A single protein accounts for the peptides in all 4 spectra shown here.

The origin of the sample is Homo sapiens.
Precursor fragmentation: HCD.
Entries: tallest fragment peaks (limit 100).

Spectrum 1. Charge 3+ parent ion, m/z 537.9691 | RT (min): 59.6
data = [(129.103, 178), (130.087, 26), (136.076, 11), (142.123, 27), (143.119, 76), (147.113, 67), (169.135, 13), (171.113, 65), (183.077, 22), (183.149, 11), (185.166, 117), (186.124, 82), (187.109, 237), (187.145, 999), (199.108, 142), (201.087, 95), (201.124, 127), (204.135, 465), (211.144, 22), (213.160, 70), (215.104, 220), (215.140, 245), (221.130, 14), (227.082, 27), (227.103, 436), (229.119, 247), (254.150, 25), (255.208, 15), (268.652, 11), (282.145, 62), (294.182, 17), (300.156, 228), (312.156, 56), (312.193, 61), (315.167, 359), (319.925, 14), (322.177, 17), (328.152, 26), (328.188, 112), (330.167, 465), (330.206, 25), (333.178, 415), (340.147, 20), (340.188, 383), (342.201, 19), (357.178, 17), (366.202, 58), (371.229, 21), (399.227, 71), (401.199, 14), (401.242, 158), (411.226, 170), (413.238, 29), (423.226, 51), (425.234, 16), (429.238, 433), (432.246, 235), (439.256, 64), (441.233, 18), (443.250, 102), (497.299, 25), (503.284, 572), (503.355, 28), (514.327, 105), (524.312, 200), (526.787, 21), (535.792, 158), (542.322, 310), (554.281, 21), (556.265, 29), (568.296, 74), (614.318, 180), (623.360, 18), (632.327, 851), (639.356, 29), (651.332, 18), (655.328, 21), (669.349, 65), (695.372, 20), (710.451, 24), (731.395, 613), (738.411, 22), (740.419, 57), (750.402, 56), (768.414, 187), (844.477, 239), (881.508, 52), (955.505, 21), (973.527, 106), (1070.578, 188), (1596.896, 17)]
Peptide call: TIDVLPEIVEAVEGK, confident, 99%
Ions assigned:
147.113: y1
204.135: y2
333.178: y3
432.246: y4
503.284: y5
632.327: y6
731.395: y7
366.202: y7^2
844.477: y8
973.527: y9
1070.578: y10
535.792: y10^2
215.140: b2
330.167: b3
429.238: b4
542.322: b5
768.414: b7
881.508: b8
129.103: y1-H2O
130.087: y1-NH3
186.124: y2-H2O
187.109: y2-NH3
315.167: y3-H2O
614.318: y6-H2O
955.505: y9-H2O
526.787: y10-H2O^2
312.156: b3-H2O
411.226: b4-H2O
524.312: b5-H2O
750.402: b7-H2O
187.145: a2
401.242: a4
514.327: a5
740.419: a7
143.119: internal-AV-CO
171.113: internal-AV
183.077: internal-EA-H2O
183.149: internal-LP-CO
185.166: internal-VL-CO
199.108: internal-PE-CO
201.087: internal-EA
201.124: internal-ID-CO
211.144: internal-LP
213.160: internal-VL
215.104: internal-DV
227.103: internal-PE
229.119: internal-ID
282.145: internal-VEA-H2O
300.156: internal-VEA
322.177: internal-LPE-H2O
328.188: internal-IDV
340.188: internal-LPE
342.201: internal-EIV
357.178: internal-AVEG
399.227: internal-VEAV
413.238: internal-IVEA
439.256: internal-VLPE
568.296: internal-PEIVE

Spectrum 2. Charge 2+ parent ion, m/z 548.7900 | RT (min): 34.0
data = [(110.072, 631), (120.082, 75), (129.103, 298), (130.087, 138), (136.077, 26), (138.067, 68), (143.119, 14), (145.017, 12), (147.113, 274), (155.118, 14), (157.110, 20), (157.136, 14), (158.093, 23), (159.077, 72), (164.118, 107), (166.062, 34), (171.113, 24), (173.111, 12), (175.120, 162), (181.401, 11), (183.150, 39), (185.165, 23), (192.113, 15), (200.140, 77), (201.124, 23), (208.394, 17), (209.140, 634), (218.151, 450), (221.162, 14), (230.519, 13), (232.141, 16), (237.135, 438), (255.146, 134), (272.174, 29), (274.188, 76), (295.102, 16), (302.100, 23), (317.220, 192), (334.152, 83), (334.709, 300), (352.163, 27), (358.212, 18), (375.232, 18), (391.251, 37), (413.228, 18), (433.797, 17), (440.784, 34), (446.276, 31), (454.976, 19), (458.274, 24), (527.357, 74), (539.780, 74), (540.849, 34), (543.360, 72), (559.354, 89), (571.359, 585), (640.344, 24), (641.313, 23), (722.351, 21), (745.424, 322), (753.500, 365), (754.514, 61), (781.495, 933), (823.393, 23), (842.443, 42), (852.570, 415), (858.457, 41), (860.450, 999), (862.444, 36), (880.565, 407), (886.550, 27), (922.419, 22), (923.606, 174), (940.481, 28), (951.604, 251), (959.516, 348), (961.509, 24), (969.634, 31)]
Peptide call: HVDGELATVR, probable, 90%
Ions assigned:
175.120: y1
274.188: y2
375.232: y3
446.276: y4
559.354: y5
745.424: y7
860.450: y8
959.516: y9
237.135: b2
352.163: b3
722.351: b7
823.393: b8
157.110: y1-H2O
158.093: y1-NH3
358.212: y3-NH3
842.443: y8-H2O
334.152: b3-H2O
209.140: a2
539.780: prec-H2O^2
302.100: internal-DGE
110.072: imm(H)

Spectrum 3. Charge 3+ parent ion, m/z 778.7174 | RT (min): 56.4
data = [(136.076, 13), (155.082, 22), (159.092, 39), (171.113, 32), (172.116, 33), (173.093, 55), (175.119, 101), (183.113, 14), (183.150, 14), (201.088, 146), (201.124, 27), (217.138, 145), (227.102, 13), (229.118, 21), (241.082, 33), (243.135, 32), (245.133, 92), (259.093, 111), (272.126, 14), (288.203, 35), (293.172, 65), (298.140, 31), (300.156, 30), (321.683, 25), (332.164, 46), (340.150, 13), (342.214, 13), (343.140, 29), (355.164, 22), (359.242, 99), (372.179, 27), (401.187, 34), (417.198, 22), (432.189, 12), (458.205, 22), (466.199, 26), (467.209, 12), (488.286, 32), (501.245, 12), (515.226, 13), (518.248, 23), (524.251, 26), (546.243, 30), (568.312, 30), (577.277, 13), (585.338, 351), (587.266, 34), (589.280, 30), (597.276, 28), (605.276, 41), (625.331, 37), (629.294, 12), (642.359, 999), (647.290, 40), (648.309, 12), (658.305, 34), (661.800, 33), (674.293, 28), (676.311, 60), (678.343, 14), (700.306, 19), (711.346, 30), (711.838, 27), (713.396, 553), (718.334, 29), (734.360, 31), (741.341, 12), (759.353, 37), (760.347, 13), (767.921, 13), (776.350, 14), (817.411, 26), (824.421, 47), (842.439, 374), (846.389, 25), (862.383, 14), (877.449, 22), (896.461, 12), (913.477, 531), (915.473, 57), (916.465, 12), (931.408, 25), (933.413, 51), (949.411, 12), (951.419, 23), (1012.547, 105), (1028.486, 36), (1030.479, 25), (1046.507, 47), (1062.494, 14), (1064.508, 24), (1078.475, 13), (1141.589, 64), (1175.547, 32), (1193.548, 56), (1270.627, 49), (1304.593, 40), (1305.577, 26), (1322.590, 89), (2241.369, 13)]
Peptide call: MLSSWATSSIEEVAEAGPEALR, confident, 99%
Ions assigned:
175.119: y1
288.203: y2
359.242: y3
488.286: y4
585.338: y5
293.172: y5^2
642.359: y6
321.683: y6^2
713.396: y7
842.439: y8
913.477: y9
1012.547: y10
1141.589: y11
1270.627: y12
245.133: b2
332.164: b3
605.276: b5
676.311: b6
951.419: b9
1064.508: b10
1193.548: b11
1322.590: b12
342.214: y3-NH3
568.312: y5-NH3
625.331: y6-NH3
824.421: y8-H2O
401.187: b4-H2O
587.266: b5-H2O
658.305: b6-H2O
759.353: b7-H2O
846.389: b8-H2O
933.413: b9-H2O
1046.507: b10-H2O
1175.547: b11-H2O
1304.593: b12-H2O
217.138: a2
155.082: internal-GP
171.113: internal-VA
173.093: internal-AT
183.113: internal-LS-H2O
201.088: internal-AE
201.124: internal-LS
227.102: internal-PE
229.118: internal-EV
241.082: internal-EE-H2O
243.135: internal-IE
259.093: internal-EE
272.126: internal-AEA
298.140: internal-PEA
300.156: internal-EVA
355.164: internal-EAGP
372.179: internal-IEE
417.198: internal-SSIE
432.189: internal-SSWA
159.092: imm(W)

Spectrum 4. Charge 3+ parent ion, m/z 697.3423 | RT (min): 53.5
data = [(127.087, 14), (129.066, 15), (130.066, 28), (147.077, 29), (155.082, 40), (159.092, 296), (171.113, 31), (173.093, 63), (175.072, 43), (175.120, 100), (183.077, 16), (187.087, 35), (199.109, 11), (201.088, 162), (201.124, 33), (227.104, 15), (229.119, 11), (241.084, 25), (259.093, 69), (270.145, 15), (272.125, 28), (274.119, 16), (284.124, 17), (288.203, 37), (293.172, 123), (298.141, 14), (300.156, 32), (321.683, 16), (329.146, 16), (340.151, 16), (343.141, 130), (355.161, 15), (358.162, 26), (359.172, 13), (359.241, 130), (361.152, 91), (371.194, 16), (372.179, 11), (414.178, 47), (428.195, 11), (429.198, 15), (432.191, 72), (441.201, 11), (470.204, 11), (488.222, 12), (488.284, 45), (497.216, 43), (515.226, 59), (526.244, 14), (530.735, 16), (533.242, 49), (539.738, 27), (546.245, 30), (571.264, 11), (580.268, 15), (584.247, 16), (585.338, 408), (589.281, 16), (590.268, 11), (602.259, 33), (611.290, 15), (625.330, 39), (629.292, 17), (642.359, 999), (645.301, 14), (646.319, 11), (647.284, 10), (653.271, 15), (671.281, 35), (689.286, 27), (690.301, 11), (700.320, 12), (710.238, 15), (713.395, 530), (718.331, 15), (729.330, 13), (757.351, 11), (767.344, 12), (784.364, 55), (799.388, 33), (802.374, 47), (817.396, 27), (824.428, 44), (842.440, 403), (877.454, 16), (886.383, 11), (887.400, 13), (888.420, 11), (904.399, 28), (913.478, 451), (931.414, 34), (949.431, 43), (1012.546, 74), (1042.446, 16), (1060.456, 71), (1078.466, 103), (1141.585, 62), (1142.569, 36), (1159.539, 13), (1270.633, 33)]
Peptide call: SSWATSSIEEVAEAGPEALR, confident, 99%
Ions assigned:
175.120: y1
288.203: y2
359.241: y3
488.284: y4
585.338: y5
293.172: y5^2
642.359: y6
321.683: y6^2
713.395: y7
842.440: y8
913.478: y9
1012.546: y10
1141.585: y11
1270.633: y12
175.072: b2
361.152: b3
432.191: b4
533.242: b5
949.431: b9
1078.466: b10
625.330: y6-NH3
824.428: y8-H2O
343.141: b3-H2O
414.178: b4-H2O
515.226: b5-H2O
602.259: b6-H2O
689.286: b7-H2O
802.374: b8-H2O
931.414: b9-H2O
1060.456: b10-H2O
1159.539: b11-H2O
147.077: a2
127.087: internal-GP-CO
129.066: internal-AG
155.082: internal-GP
171.113: internal-VA
173.093: internal-AT
183.077: internal-AE-H2O
199.109: internal-PE-CO
201.088: internal-AE
201.124: internal-SI
227.104: internal-PE
229.119: internal-EV
241.084: internal-EE-H2O
259.093: internal-EE
272.125: internal-AEA
274.119: internal-SW
284.124: internal-GPE
298.141: internal-PEA
300.156: internal-EVA
329.146: internal-AEAG
340.151: internal-EEV-H2O
355.161: internal-EAGP
358.162: internal-EEV
359.172: internal-WAT
371.194: internal-VAEA
372.179: internal-IEE
429.198: internal-EEVA
159.092: imm(W)

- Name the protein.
  2-Hydroxyacid oxidase 1 (HAO1, Q9UJM8).

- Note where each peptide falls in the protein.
  HVDGELATVR (87-96), MLSSWATSSIEEVAEAGPEALR (106-127), SSWATSSIEEVAEAGPEALR (108-127), TIDVLPEIVEAVEGK (271-285).

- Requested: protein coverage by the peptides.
  Of the 370 residues in the protein, the peptides cover 47, or 13%.